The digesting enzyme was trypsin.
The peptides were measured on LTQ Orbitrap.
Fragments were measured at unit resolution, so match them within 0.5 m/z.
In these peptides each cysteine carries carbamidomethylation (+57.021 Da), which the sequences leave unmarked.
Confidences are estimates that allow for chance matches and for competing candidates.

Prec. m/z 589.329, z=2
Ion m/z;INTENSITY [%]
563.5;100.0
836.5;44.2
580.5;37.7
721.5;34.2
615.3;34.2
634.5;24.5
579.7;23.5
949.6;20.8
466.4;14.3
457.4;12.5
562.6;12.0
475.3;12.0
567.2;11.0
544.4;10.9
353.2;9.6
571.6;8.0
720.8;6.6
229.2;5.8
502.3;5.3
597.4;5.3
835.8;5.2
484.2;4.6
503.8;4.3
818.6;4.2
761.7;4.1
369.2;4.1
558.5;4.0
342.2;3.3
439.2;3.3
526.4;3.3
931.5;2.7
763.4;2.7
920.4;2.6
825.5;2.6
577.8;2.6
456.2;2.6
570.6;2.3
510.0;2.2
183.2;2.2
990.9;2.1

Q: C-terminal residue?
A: R (arginine).

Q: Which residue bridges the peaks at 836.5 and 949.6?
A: The match is leucine or isoleucine (L/I): gap 113.1, residue mass 113.1.

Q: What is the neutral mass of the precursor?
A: Neutral mass = 2 × (m/z − 1.00728) = 1176.643 Da.

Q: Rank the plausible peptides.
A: LDIDSAPITAR[Label:13C(6)] (prob. 0.99)

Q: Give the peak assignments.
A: 229.2 (b(2)+); 342.2 (b(3)+); 353.2 (y(3)+); 439.2 (b(4)-H2O+); 457.4 (b(4)+); 466.4 (y(4)+); 475.3 (y(9)++); 526.4 (b(5)-H2O+); 544.4 (b(5)+); 563.5 (y(5)+); 580.5 (parent-H2O++); 597.4 (b(6)-H2O+); 615.3 (b(6)+); 634.5 (y(6)+); 721.5 (y(7)+); 818.6 (y(8)-H2O+); 825.5 (b(8)+); 836.5 (y(8)+); 949.6 (y(9)+)

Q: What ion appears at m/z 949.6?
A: The identity of the m/z 949.6 peak is y(9)+: the last 9 residues (IDSAPITAR), charge 1+.

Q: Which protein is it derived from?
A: Pyruvate kinase PKM (Pkm, P52480), residues 33 to 43.